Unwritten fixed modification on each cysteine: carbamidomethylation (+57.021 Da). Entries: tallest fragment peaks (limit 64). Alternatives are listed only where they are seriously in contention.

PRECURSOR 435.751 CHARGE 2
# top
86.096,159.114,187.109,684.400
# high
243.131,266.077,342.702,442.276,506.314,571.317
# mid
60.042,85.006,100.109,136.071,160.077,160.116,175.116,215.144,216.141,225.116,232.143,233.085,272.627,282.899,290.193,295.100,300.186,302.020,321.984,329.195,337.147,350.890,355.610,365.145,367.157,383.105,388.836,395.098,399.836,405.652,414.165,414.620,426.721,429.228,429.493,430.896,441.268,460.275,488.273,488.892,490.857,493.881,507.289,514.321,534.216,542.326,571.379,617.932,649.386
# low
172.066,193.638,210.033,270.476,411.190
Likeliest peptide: SVLELPGR (90%)
PTMs: none
Theoretical neutral mass: 869.4971 Da
Bond coverage: 6 of 7
Observed mass: 869.487 Da
Fragment ions: 175.12 is y1 | 232.14 is y2 | 329.20 is y3 | 442.28 is y4 | 571.32 is y5 | 684.40 is y6 | 342.70 is y6²⁺ | 187.11 is b2 | 300.19 is b3 | 429.23 is b4 | 542.33 is b5 | 159.11 is a2 | 514.32 is a5 | 243.13 is int(LE) | 86.10 is imm(L/I) | 160.12 is a2 M+1

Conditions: The sample under study is from Haloferax mediterranei ATCC 33500. The sample: strain: R-4 (ATCC 33500); material: membrane fraction (detergent micelles); genotype: wild type; treatment: anaerobic with 50 mM nitrate (denitrifying); time: 6 days anaerobic incubation; medium: 20% salt water with 0.5% yeast extract; extract: Triton X-100 solubilised membrane proteins; method: reversed-phase peptide LC, positive ESI QTOF, Auto MS/MS. The protein sample was treated with trypsin for digestion. Peptide fragmentation: CID.